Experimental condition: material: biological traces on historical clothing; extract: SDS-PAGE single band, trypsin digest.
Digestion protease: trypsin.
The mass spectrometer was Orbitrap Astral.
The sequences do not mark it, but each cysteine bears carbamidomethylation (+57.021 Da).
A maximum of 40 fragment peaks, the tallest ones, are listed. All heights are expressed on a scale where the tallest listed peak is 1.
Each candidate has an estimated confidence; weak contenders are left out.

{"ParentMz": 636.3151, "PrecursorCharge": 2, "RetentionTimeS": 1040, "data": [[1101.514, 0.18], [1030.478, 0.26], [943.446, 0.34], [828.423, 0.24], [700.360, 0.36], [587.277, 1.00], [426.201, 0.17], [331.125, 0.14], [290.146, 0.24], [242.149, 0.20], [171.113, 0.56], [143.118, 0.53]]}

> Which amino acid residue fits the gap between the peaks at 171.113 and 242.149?
Difference 71.036, in line with alanine (A) (residue mass 71.037).

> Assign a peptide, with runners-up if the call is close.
{"GIASDGALPAEDR": "99%"}

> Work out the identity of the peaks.
ion	m/z
a2	143.118
b2	171.113
b3	242.149
y2	290.146
internal-ASDG	331.125
b5-H2O	426.201
y5	587.277
y6	700.360
y8	828.423
y9	943.446
y10	1030.478
y11	1101.514

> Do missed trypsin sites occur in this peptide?
There are none.

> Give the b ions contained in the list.
b2 and b3.

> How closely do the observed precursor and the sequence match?
The theoretical m/z is 636.3149, which gives an error of +0.2 ppm.

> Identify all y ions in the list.
y2, y5, y6, y8, y9, y10 and y11.